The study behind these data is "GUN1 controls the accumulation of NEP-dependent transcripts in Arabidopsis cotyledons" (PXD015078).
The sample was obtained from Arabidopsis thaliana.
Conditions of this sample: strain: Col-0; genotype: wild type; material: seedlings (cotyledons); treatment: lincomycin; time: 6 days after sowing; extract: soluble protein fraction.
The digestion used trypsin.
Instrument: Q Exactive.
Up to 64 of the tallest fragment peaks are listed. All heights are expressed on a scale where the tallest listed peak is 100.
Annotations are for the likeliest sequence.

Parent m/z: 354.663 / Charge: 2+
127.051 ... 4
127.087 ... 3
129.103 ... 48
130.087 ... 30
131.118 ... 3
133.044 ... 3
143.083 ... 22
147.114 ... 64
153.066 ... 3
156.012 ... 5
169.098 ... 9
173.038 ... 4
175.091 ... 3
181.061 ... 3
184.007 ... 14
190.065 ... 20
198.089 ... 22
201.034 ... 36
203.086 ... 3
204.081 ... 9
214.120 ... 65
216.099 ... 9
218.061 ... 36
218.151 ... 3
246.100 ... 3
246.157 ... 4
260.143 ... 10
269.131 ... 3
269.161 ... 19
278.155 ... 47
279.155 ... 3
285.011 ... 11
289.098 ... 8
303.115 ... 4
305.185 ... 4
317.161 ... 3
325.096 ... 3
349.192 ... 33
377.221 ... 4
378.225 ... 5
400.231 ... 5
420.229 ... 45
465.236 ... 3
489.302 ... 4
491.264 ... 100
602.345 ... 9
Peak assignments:
* 147.114 = y1
* 278.155 = y2
* 349.192 = y3
* 420.229 = y4
* 491.264 = y5
* 218.061 = b2
* 289.098 = b3
* 129.103 = y1-18
* 130.087 = y1-17
* 260.143 = y2-18
* 190.065 = a2
* 143.083 = AA internal
* 175.091 = AM-28 internal
* 203.086 = AM internal
* 214.120 = AAA internal
* 303.115 = C[Carbamidomethyl]AA internal
* 133.044 = Imm-C(cam)
Peptide call: GC[Carbamidomethyl]AAAMK - 0.99
Modifications: carbamidomethylation on C2 | Elemental formula: C27H49N9O9S2 | Share of listed intensity explained: 72% | Residues whose order the peaks leave open: G1-C2